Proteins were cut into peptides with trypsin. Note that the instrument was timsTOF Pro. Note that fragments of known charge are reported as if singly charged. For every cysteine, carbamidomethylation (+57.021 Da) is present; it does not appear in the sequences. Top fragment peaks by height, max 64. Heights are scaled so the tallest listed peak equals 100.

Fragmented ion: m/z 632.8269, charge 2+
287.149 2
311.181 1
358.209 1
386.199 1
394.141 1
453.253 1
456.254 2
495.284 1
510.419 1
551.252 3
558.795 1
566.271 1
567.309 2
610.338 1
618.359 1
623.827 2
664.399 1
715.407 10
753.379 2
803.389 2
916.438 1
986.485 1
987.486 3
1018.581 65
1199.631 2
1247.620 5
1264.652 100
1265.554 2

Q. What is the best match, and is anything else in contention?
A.
- MN[Deamidated]FRPGVLSSR, probability 99%

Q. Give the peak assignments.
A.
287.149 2 unknown
311.181 1 int(RPG)
358.209 1 y7^2+
386.199 1 unknown
394.141 1 b3
453.253 1 unknown
456.254 2 unknown
495.284 1 unknown
510.419 1 unknown
551.252 3 unknown
558.795 1 y10-17^2+
566.271 1 unknown
567.309 2 y10^2+
610.338 1 unknown
618.359 1 y6
623.827 2 p-18^2+
664.399 1 unknown
715.407 10 y7
753.379 2 unknown
803.389 2 b7
916.438 1 unknown
986.485 1 b9-17
987.486 3 unknown
1018.581 65 y9
1199.631 2 unknown
1247.620 5 unknown
1264.652 100 p
1265.554 2 unknown

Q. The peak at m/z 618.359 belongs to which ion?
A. m/z 618.359 is labelled y6, which refers to the last 6 residues (GVLSSR), charge 1+.

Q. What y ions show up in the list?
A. y6, y7, y9 and y10.